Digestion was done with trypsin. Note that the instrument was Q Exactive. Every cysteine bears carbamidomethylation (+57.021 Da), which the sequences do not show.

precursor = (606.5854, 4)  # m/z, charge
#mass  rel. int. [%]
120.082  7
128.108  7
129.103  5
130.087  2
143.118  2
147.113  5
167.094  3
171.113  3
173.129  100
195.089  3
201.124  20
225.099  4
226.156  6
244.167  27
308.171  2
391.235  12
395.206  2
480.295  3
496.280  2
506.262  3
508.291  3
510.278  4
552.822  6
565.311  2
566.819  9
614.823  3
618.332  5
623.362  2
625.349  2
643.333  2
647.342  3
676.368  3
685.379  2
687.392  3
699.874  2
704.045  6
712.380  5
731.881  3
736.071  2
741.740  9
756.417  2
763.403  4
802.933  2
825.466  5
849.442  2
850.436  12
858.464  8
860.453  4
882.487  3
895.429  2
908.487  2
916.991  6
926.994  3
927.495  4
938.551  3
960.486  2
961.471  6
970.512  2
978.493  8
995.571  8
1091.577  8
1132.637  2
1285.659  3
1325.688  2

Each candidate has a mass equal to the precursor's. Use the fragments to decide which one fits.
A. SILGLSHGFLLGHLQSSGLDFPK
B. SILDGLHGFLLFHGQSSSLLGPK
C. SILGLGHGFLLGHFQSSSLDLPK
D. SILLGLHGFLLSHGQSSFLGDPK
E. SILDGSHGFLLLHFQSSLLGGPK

A: SILGLSHGFLLGHLQSSGLDFPK.

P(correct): 0.99
Assigned peaks:
imm. F	120.082
y1-H2O	129.103
y1-NH3	130.087
internal-LG-CO	143.118
y1	147.113
internal-HG-CO	167.094
internal-LG	171.113
a2	173.129
internal-HG	195.089
b2	201.124
internal-SH	225.099
y2-H2O	226.156
y2	244.167
internal-LGH	308.171
y3	391.235
internal-GLSH	395.206
y4	506.262
y11 2+	614.823
y17 3+	618.332
y12 2+	643.333
y18 3+	647.342
y6	676.368
y13 2+	699.874
y20 3+	704.045
y21 3+	741.740
y14 2+	756.417
y7	763.403
y8	850.436
y16 2+	858.464
y17 2+	926.994
y17 2+ iso1	927.495
y9-H2O	960.486
y9-NH3	961.471
y18 2+	970.512
y9	978.493
y10	1091.577
y12	1285.659